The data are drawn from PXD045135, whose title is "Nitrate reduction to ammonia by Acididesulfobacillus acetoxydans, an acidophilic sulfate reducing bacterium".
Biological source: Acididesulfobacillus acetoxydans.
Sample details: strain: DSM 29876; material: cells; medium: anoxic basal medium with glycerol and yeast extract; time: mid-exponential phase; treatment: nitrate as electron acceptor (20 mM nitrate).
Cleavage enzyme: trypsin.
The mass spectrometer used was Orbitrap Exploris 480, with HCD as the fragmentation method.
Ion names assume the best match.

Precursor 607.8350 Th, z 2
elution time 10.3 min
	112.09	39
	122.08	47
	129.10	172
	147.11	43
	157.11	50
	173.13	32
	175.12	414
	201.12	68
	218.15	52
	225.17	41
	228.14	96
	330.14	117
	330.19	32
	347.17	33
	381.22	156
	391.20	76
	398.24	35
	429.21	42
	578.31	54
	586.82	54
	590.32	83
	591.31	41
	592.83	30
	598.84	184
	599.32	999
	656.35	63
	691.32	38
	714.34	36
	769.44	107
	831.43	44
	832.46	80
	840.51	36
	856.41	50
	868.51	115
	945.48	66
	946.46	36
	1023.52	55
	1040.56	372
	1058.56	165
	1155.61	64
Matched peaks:
175.12 → y1 +R
347.17 → y3 +GD
831.43 → y8
945.48 → y9 +N
1058.56 → y10 +L
656.35 → b6
769.44 → b7 +L
868.51 → b8 +V
1040.56 → b10 +GD
157.11 → y1-H2O
330.14 → y3-NH3
429.21 → y4-NH3
1023.52 → b10-NH3
840.51 → a8
598.84 → prec-H2O++
599.32 → prec-NH3++
173.13 → SL-CO internal
201.12 → SL internal
228.14 → LN internal
112.09 → imm. R-NH3
Sequence: RLNGQSLVGDR 99%
Formula: C49H87N19O17 | Theoretical neutral mass: 1213.6527 Da | Precursor mass error: +2.2 ppm | Matched intensity: 72% | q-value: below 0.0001 | Residues the ladder does not order: G4-S6, G9-D10